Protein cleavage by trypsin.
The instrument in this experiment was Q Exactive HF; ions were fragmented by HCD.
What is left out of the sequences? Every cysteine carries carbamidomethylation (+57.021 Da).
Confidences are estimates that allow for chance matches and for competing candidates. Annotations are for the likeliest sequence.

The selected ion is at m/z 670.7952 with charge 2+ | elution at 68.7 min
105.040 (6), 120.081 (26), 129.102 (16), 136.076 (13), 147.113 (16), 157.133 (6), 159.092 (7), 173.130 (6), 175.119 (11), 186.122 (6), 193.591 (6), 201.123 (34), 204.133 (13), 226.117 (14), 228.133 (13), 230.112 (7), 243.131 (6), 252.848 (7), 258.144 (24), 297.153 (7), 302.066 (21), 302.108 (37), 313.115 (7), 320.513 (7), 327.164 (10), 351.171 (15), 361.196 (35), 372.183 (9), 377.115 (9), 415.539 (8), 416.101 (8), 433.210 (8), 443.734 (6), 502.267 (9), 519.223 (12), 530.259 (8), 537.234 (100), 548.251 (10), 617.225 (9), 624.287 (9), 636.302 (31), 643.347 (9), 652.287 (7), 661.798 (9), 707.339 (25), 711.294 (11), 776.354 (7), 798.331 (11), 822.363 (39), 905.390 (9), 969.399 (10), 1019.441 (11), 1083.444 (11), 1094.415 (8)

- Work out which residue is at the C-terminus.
  Lysine (K).

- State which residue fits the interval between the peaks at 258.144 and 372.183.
  With a residue mass of 114.043, asparagine (N) matches the gap of 114.039.

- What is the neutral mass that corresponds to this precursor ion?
  In daltons, 1339.576, from (m/z − 1.00728) × 2.

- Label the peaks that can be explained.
  147.113,y1 +K
204.133,y2 +G
351.171,y3 +M(+15.99)
537.234,y5 +GE
636.302,y6 +V
707.339,y7 +A
822.363,y8 +D
969.399,y9 +M(+15.99)
1083.444,y10 +N
258.144,b3 +SGI
372.183,b4 +N
519.223,b5 +M(+15.99)
129.102,y1-H2O
186.122,y2-H2O
1019.441,y10-CH4SO
617.225,b6-NH3
661.798,parent-H2O^2
228.133,internal IN
377.115,internal NM(+15.99)D

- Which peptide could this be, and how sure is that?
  {"SGINM(+15.99)DAVGEM(+15.99)GK": "near certain, 99%"}

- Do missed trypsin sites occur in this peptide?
  None were missed.

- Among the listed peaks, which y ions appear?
  y1, y2, y3, y5, y6, y7, y8, y9 and y10.

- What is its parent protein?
  UPF0210 protein BSQ49_00315 (BSQ49_00315, A0A3Q8CKZ9, Liquorilactobacillus hordei), residues 154 to 166.

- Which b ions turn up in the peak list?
  b3, b4 and b5.